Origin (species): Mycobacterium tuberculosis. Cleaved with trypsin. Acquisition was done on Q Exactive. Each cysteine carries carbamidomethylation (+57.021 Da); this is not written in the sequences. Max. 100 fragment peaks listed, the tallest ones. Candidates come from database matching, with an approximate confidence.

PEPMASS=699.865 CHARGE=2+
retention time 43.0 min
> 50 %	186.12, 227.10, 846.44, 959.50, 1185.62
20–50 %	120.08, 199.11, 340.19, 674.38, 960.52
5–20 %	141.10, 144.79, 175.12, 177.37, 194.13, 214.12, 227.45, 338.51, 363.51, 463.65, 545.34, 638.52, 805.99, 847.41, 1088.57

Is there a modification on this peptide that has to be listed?
No, there is none to report.

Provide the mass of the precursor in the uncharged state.
A neutral mass of 1397.715 Da follows from (m/z − 1.00728) × 2.

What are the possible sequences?
NVPEIGDELSVAR [very strong, 99%]

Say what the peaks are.
y1 175.12; y5 545.34; y6 674.38; y8 846.44; y9 959.50; y10 1088.57; y11 1185.62; b2 214.12; a2 186.12; int(PE-CO) 199.11; int(PE) 227.10; int(PEI) 340.19

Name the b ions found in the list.
b2.

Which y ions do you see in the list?
y1, y5, y6, y8, y9, y10 and y11.

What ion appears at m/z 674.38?
The peak at m/z 674.38 is the ion y6, which here means the last 6 residues (ELSVAR), charge 1+.

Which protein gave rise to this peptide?
Uncharacterized protein Rv1738 (Rv1738, P9WLS3), residues 53 to 65.